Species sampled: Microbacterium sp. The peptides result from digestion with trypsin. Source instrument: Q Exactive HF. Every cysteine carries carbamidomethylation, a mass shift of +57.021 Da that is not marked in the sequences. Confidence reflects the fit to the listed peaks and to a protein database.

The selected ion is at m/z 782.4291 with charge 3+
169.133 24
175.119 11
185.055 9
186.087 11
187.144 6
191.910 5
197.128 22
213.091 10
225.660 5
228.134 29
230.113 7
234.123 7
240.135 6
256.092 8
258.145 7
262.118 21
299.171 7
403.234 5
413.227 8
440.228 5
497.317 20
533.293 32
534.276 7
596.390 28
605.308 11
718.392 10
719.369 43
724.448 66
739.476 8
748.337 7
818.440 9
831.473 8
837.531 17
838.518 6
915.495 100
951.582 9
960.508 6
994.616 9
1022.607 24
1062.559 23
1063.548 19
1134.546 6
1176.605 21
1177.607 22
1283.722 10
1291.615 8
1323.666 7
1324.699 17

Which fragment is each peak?
PV-CO internal 169.133
NA internal 186.087
PV internal 197.128
VQ internal 228.134
FN-CO internal 234.123
y2-H2O 258.145
FN internal 262.118
AVQ internal 299.171
PVWG internal 440.228
b5 497.317
y5 533.293
b6 596.390
y6 719.369
b7 724.448
y7 818.440
b8 837.531
y8 915.495
b9 951.582
y17^2 960.508
a10 994.616
b10 1022.607
y9 1062.559
y10 1176.605
y10 M+1 1177.607
b12 1283.722
y11 1323.666

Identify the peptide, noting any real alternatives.
LRGVAVQINAFNFPVWGSLEK
Match probability: 99%
Close rivals: none found

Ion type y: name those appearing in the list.
y5, y6, y7, y8, y9, y10, y11 and y17.

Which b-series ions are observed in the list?
b5, b6, b7, b8, b9, b10 and b12.

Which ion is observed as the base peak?
The m/z 915.495 peak is y8, meaning the last 8 residues (PVWGSLEK), charge 1+.